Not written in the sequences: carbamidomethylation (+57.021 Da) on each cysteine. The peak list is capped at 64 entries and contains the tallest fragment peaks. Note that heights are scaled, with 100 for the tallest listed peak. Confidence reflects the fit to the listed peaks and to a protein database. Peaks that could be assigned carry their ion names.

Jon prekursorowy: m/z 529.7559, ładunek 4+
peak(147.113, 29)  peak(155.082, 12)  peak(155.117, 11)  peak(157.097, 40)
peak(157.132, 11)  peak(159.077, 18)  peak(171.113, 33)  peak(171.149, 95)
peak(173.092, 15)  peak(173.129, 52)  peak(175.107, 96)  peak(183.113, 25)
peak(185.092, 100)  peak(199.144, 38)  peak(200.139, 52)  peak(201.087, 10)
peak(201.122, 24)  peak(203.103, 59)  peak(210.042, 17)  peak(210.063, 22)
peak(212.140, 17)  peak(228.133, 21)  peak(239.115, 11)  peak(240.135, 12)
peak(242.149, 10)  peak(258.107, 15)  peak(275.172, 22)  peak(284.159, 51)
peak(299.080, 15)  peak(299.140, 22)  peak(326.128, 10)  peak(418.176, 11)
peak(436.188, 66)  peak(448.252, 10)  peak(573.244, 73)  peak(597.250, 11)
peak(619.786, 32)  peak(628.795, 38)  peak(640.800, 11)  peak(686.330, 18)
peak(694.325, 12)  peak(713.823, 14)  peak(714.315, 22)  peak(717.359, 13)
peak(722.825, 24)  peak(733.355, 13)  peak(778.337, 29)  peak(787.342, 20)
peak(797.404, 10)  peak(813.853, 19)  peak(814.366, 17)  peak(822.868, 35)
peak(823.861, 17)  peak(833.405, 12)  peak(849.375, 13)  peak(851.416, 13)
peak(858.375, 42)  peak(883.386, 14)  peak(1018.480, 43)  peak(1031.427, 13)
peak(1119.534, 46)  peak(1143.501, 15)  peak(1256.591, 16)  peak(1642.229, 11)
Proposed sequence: no peptide assigned
Measured neutral mass: 2114.994 Da

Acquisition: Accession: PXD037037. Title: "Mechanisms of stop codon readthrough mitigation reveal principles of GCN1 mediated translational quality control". Organisms in this study: Caenorhabditis elegans and Homo sapiens. The proteins had been digested by trypsin. Recorded with HCD fragmentation (instrument: Q Exactive HF).